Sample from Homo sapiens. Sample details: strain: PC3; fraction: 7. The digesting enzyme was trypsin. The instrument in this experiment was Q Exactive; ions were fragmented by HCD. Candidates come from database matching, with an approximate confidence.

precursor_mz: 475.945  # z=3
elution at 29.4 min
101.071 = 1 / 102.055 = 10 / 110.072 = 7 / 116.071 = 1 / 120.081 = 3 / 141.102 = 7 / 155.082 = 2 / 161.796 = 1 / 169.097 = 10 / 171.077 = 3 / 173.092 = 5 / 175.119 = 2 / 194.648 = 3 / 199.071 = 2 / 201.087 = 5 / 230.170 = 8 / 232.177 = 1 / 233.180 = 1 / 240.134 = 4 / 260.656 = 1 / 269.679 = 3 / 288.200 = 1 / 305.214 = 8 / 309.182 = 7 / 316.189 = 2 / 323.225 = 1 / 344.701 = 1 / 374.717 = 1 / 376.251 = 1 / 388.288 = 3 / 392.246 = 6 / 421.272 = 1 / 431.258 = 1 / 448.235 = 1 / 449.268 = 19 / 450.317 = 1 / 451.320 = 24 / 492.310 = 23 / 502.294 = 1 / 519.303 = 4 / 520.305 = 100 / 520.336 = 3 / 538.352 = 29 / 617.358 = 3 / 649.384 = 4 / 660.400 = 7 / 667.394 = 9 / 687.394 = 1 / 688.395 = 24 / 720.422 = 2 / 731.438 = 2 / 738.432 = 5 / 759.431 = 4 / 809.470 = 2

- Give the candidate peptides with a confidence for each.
  (tmtpro)-SGAPAAESK(tmtpro)
Probability: 99%

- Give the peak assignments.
  451.32 (y1+ +K(tmtpro)) | 538.35 (y2+ +S) | 269.68 (y2++) | 667.39 (y3+ +E) | 738.43 (y4+ +A) | 809.47 (y5+ +A) | 392.25 (b1+ +(tmtpro)-S) | 449.27 (b2+ +G) | 520.31 (b3+ +A) | 617.36 (b4+ +P) | 688.40 (b5+ +A) | 759.43 (b6+ +A) | 649.38 (y3-H2O+) | 720.42 (y4-H2O+) | 431.26 (b2-H2O+) | 502.29 (b3-H2O+) | 421.27 (a2+) | 492.31 (a3+) | 660.40 (a5+) | 731.44 (a6+) | 141.10 (int. AP-CO) | 169.10 (int. AP) | 173.09 (int. AE-CO) | 201.09 (int. AE) | 240.13 (int. APA) | 102.06 (immonium E) | 305.21 (cleaved tag)

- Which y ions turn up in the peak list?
  y1, y2, y3, y4 and y5.

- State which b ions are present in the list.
  b1, b2, b3, b4, b5 and b6.

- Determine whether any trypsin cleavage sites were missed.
  None present.

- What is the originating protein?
  14 kDa phosphohistidine phosphatase (PHPT1, Q9NRX4), residues 33 to 41.